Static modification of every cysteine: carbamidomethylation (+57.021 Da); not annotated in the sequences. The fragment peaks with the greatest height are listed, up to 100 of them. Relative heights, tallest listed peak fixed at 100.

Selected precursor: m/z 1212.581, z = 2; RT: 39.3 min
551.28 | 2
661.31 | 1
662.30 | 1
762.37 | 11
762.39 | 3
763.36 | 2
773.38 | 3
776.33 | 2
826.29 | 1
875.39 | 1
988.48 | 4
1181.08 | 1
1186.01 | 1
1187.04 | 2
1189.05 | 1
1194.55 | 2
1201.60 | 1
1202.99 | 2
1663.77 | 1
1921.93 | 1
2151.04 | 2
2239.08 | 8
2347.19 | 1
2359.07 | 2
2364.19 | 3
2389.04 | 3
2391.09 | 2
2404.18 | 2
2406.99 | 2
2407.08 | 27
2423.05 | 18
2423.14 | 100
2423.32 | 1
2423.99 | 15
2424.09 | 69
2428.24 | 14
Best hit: ANPTNYDVINVM(ox)NSIPNSTSTR
Chance of being right: 90%
Other possibilities: none close
Mods: oxidation on M12; Calculated mass: 2423.1387 Da; Explained intensity: 10%; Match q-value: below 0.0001; Observed mass: 2423.147 Da; Stretches of unproven order: A1-N2, P3-Y6, N10-V11, M12-I15, P16-N17, S18-R22
Fragment annotation: y5 = 551.28 | y7 = 762.37 | y20 = 2239.08 | b6 = 661.31 | b7 = 776.33 | b8 = 875.39 | b9 = 988.48 | b11 = 1201.60

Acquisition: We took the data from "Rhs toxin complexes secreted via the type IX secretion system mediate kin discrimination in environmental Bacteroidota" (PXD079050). The biological source of the sample is Chryseobacterium nematophagum. The sample: material: culture supernatant (secreted proteins); time: overnight culture; extract: TCA precipitation. The protease used was trypsin. For these measurements the instrument was timsTOF HT.